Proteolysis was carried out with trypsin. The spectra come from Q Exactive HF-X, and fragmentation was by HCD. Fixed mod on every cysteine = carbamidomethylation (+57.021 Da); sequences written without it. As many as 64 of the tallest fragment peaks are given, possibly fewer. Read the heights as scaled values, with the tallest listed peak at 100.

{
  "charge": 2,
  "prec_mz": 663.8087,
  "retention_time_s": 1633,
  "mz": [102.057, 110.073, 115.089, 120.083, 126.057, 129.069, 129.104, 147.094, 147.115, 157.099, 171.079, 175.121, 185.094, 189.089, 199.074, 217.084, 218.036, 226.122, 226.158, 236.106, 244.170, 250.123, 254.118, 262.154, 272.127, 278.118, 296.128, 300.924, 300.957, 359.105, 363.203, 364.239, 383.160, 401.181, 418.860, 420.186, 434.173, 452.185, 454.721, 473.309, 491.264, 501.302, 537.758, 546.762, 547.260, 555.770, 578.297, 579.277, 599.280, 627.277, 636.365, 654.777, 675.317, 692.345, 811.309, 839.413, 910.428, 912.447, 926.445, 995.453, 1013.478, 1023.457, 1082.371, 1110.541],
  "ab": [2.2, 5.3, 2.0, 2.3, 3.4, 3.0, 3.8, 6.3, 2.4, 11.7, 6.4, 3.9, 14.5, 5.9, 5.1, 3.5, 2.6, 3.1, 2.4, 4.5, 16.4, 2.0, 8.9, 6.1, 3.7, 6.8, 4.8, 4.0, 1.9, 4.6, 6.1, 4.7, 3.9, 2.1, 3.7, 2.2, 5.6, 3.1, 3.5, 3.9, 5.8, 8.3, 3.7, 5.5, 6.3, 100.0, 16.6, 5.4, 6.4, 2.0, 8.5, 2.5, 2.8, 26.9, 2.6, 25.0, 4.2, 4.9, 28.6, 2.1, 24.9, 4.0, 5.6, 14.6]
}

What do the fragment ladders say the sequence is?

The precursor ion at m/z 663.8087 carries charge 2+, so its neutral mass is 1325.603 Da.

The y series goes from the C-terminus, and its starting value is water plus a proton (19.018):
y1 175.121: +156.103 = R
y2 262.154: +87.033 = S
y3 363.203: +101.049 = T
y4 491.264: +128.061 = Q
y5 578.297: +87.033 = S
y6 692.345: +114.048 = N
y7 839.413: +147.068 = F
y8 926.445: +87.032 = S
y9 1013.478: +87.033 = S
y10 1110.541: +97.063 = P
From the final y ion to the full peptide (MH+): 216.07 = maybe D + T, or E + S; order not shown

Combined: {216.07}PSSFNSQTSR. These steps give only the mass of each gap.

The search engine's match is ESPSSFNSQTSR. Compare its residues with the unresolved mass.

The gap of 216.07 is ES, calculated 216.075.
Total: 1325.585 Da calculated, 1325.603 Da from the precursor.

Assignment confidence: 99%
Peak labels: a1 (102.057) | imm(F) (120.083) | internal-SP-28 (157.099) | y1 (175.121) | internal-SP (185.094) | a2 (189.089) | b2-18 (199.074) | b2 (217.084) | internal-SPS-18 (254.118) | y2 (262.154) | internal-SPS (272.127) | b3-18 (296.128) | y3 (363.203) | b4-18 (383.160) | y8-18^2 (454.721) | y4 (491.264) | y10-18^2 (546.762) | y10-17^2 (547.260) | y10^2 (555.770) | y5 (578.297) | y11^2 (599.280) | y6-17 (675.317) | y6 (692.345) | y7 (839.413) | y8 (926.445) | y9 (1013.478) | y10 (1110.541)